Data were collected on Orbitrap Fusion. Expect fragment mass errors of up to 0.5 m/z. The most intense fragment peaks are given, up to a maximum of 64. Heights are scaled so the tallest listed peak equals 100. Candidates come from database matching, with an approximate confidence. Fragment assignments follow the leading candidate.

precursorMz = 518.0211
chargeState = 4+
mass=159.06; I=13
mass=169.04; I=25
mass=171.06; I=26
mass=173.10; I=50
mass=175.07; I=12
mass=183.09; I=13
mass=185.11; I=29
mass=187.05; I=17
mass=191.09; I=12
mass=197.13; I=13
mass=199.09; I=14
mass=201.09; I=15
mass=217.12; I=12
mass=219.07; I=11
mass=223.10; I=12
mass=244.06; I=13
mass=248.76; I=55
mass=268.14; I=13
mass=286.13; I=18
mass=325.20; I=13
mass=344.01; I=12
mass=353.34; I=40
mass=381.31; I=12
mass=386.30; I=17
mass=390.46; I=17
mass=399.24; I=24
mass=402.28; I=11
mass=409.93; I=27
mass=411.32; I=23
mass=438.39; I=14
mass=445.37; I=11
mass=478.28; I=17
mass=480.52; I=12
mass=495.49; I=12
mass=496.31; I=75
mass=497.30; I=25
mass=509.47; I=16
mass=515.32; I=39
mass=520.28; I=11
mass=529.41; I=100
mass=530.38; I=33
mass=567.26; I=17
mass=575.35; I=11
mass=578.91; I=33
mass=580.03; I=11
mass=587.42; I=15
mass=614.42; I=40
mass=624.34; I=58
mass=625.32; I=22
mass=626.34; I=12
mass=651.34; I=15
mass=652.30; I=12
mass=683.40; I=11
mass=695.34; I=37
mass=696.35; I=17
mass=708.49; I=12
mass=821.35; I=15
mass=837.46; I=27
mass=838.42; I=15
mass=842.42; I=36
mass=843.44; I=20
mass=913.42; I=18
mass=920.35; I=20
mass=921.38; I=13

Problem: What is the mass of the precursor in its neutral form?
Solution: Evaluating 4 × (m/z − 1.00728) gives 2068.055 Da.

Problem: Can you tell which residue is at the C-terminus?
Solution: R, that is, arginine.

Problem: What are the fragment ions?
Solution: 185.11 y1 +R[Label:13C(6)15N(4)], 286.13 y2 +T, 399.24 y3 +I, 496.31 y4 +P, 248.76 y4(2+), 567.26 y5 +A, 624.34 y6 +G, 695.34 y7 +A, 842.42 y8 +F, 913.42 y9 +A, 575.35 y11(2+) +HV, 169.04 b2 +PA, 821.35 b8, 920.35 b9 +V, 529.41 b10(2+) +H, 353.34 b10(3+), 578.91 b11(2+) +V, 614.42 b12(2+) +A, 268.14 y2-H2O, 478.28 y4-H2O, 497.30 y4+i, 625.32 y6+i, 696.35 y7+i, 843.44 y8+i, 921.38 b9+i

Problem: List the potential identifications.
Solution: PAMEGPHTVHVAFAGAPITR[Label:13C(6)15N(4)]
Confidence in the match: 99%
Close rivals: -

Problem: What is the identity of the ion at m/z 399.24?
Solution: It is y3 at m/z 399.24: the last 3 residues (ITR), charge 1+.

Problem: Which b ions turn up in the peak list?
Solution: b2, b8, b9, b10, b11 and b12.

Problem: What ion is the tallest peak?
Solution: What appears at m/z 529.41 is b10(2+), namely the first 10 residues (PAMEGPHTVH), charge 2+.